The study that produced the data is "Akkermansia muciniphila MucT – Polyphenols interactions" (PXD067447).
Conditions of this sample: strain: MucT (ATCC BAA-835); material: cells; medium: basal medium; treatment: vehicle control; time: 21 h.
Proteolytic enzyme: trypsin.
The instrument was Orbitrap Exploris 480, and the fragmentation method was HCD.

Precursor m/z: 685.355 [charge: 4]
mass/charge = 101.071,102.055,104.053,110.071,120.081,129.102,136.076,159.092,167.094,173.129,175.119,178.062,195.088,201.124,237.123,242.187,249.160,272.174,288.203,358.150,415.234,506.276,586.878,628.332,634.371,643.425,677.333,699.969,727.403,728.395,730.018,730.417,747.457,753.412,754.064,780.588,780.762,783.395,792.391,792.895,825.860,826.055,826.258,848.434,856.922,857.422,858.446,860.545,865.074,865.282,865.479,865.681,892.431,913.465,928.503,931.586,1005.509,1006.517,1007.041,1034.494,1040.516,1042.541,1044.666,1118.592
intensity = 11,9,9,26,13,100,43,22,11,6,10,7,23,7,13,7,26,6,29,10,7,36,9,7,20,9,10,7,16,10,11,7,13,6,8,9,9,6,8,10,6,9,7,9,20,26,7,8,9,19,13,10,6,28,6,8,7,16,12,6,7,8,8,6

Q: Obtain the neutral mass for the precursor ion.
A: The m/z less the proton mass (1.00728), all multiplied by 4, is 2737.391 Da.

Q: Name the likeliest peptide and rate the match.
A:
#1 IKAEDVAWLEEQAHLLEKECDIR (99%)

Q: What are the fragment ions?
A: 288.203 (y2), 913.465 (b8), 110.071 (immonium H), 857.422 (y14^2+i), 159.092 (immonium W), 856.922 (y14^2), 727.403 (b7), 1006.517 (y16^2), 101.071 (immonium Q), 792.895 (y13^2+i), 175.119 (y1), 102.055 (immonium E), 792.391 (y13^2), 242.187 (b2), 858.446 (b15-H2O^2), 628.332 (y10^2), 1005.509 (y8), 1118.592 (y9), 892.431 (y7), 783.395 (y13-H2O^2)

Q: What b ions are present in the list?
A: b2, b7 and b8.